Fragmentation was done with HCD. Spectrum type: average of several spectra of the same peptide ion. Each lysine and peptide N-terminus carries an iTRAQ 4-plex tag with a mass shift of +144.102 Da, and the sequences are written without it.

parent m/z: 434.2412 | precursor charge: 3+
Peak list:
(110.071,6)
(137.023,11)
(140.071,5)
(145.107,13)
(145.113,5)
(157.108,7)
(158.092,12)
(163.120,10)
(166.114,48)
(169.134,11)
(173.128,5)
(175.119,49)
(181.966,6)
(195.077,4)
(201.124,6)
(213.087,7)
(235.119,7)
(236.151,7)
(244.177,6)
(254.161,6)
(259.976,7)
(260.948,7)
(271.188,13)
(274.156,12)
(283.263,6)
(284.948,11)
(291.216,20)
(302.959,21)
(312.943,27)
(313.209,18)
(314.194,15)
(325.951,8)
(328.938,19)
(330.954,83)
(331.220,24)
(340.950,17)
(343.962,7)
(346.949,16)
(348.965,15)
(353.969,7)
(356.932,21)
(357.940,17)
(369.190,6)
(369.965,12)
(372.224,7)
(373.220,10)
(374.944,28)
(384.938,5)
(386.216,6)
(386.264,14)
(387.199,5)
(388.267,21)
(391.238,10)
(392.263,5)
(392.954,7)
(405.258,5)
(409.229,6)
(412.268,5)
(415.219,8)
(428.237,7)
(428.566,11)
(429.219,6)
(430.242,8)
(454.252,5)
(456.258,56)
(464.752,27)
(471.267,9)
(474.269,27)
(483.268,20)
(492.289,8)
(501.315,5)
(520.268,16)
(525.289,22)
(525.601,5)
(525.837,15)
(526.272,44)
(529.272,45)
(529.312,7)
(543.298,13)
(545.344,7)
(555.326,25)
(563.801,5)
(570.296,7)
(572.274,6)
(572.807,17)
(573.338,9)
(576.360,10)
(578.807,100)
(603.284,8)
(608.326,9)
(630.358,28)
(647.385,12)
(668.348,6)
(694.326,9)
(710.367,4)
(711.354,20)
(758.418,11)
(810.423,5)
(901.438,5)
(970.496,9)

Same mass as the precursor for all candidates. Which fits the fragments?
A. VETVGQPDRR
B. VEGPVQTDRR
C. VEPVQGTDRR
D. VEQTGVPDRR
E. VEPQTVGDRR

Selected: A, VETVGQPDRR. Matched ions (b and y): 14 for A, 11 for B, 10 for C, 11 for D and 9 for E.

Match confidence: confident, 99%
Peak identities:
456.258: b(3)-H2O
175.119: y(1)
166.114: y(2) 2+
529.272: y(9) 2+
526.272: y(4)-NH3
630.358: b(5)
474.269: b(3)
464.752: y(8) 2+
555.326: b(4)-H2O
331.220: y(2)
525.289: y(4)-H2O
711.354: y(6)-NH3
313.209: y(2)-H2O
520.268: y(9)-H2O 2+
314.194: y(2)-NH3
145.107: intact tag
543.298: y(4)
158.092: y(1)-NH3
758.418: b(6)
428.566: precursor-NH3 3+
373.220: b(2)
970.496: b(8)
573.338: b(4)
428.237: precursor-H2O 3+
545.344: a(4)
157.108: y(1)-H2O
369.190: internal PDR
429.219: y(3)-NH3
244.177: b(1)
810.423: y(7)-NH3
563.801: b(9) 2+
710.367: y(6)-H2O